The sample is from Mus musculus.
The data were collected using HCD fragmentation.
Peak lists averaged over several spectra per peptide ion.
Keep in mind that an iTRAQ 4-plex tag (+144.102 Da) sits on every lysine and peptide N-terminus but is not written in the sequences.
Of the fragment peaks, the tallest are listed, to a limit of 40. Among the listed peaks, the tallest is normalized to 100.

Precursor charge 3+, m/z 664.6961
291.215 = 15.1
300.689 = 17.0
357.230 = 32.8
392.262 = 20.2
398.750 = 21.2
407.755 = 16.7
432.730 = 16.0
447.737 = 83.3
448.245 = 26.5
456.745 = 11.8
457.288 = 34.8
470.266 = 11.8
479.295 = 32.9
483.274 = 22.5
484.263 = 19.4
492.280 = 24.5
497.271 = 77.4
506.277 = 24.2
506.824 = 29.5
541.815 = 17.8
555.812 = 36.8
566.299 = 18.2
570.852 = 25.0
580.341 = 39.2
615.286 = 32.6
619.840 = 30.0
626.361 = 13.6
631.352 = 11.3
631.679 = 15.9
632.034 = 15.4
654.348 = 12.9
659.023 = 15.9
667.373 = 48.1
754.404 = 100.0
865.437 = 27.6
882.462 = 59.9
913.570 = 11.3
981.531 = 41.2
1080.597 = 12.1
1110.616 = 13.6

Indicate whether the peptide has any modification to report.
Yes. Mods: phosphorylation on S3.

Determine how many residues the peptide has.
Peptide length = 14 residues.

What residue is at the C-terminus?
Lysine, K.

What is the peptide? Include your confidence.
* KNS[+79.9663]LTVVQSSTSTK	98%

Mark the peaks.
291.215 y1; 392.262 y2; 479.295 y3; 580.341 y4; 667.373 y5; 754.404 y6; 882.462 y7; 981.531 y8; 1080.597 y9; 456.745 b5 2+; 506.277 b6 2+; 1110.616 b7; 555.812 b7 2+; 619.840 b8 2+; 865.437 y7-NH3; 432.730 y7-H2O 2+; 300.689 b3-H3PO4 2+; 357.230 b4-H3PO4 2+; 407.755 b5-H3PO4 2+; 447.737 b5-H2O 2+; 913.570 b6-H3PO4; 457.288 b6-H3PO4 2+; 497.271 b6-H2O 2+; 506.824 b7-H3PO4 2+; 570.852 b8-H3PO4 2+; 654.348 b9-H2O 2+; 632.034 parent-H3PO4 3+; 659.023 parent-NH3 3+; 448.245 b5-H2O 2+ M+1